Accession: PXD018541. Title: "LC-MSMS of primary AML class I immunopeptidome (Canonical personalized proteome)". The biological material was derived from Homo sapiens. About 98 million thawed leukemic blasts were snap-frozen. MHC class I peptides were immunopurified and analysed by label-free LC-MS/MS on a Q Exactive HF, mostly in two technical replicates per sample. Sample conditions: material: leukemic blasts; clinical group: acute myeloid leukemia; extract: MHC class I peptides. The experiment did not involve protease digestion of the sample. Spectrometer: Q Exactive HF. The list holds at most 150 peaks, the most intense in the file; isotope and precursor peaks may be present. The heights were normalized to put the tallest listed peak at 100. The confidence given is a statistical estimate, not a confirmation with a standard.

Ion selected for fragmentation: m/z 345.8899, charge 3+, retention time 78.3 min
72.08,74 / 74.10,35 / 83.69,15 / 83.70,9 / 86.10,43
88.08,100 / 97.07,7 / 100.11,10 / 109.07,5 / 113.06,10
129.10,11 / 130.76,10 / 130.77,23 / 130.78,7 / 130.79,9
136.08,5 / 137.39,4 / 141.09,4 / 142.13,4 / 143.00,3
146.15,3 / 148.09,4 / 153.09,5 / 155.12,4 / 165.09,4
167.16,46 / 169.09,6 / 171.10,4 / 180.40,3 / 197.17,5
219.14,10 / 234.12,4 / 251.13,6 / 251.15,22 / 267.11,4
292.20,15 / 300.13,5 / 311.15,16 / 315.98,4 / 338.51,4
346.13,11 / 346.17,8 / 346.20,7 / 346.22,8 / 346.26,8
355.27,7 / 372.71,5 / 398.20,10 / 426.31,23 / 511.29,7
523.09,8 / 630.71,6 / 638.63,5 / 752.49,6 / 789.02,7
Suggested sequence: KLLAVIHEL
Posterior probability: 98%
Mods: none
Explained intensity: 24%
Protein: DNA repair and recombination protein RAD54B (RAD54B, Q9Y620)
Protein positions: 649-657
Assigned peaks:
immonium V 72.08
immonium L/I 86.10
b4 426.31
y3 398.20
y4 511.29
b3 355.27